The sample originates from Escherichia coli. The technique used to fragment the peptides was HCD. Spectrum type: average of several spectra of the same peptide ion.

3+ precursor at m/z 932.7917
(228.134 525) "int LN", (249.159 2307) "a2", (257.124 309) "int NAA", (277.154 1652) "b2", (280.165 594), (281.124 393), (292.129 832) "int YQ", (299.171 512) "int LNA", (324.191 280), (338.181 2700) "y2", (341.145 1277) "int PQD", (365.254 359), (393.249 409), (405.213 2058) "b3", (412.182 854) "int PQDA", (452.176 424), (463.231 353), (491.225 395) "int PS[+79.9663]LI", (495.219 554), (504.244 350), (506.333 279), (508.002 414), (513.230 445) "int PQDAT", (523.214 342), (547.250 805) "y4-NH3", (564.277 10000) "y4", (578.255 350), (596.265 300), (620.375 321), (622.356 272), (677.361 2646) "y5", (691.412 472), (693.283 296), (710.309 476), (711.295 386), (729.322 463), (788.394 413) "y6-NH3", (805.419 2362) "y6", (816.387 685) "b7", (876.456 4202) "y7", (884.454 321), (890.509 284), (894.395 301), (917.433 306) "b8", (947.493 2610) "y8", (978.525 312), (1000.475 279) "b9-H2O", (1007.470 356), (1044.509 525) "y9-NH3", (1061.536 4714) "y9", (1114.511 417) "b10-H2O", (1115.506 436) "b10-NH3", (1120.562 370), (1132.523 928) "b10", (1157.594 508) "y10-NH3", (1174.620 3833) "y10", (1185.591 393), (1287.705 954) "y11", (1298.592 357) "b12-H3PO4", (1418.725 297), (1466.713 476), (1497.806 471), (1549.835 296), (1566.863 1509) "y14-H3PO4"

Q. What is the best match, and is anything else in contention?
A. LYQPQDATTNPS[+79.9663]LILNAAQIPEYR
Chance of being right: 98%

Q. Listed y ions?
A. y2, y4, y5, y6, y7, y8, y9, y10 and y11.

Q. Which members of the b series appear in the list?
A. b2, b3, b7, b8 and b10.